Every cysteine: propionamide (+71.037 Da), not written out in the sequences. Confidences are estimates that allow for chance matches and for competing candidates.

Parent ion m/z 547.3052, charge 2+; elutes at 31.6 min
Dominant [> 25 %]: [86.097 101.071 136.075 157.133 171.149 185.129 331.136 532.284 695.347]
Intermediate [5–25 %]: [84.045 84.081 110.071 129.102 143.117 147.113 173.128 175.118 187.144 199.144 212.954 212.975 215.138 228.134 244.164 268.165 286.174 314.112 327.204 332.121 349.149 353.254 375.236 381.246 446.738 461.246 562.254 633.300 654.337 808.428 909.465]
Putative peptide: LATIYAAQSR 99%
Formula: C48H80N14O15 | Mass error: +2.8 ppm | Bond coverage: 6 of 9 | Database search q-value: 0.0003 | Protein match: Tetratricopeptide repeat domain 19 (TTC19, A0AAA9SNM2) | Organism: Bos taurus | Precursor neutral mass: 1092.596 Da | Order not shown by the fragments: L1-A2, A7-S9
Annotated peaks: 175.118 y1, 461.246 y4, 532.284 y5, 695.347 y6, 808.428 y7, 909.465 y8, 185.129 b2, 286.174 b3, 268.165 b3-H2O, 381.246 b4-H2O, 157.133 a2, 187.144 internal TI-CO, 215.138 internal TI, 84.045 immonium Q-NH3, 86.097 immonium L/I, 101.071 immonium Q, 136.075 immonium Y

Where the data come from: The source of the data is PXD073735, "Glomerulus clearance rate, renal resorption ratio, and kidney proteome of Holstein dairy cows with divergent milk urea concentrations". The sample derives from Bos taurus. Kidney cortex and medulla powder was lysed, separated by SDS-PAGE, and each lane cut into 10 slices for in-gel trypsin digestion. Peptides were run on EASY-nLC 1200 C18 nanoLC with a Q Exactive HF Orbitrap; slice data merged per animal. The sample: strain: German Holstein; material: kidney cortex and medulla; medium: total mixed ration, 15% crude protein. Proteolysis was carried out with trypsin. Measurements were performed with Q Exactive HF as the instrument.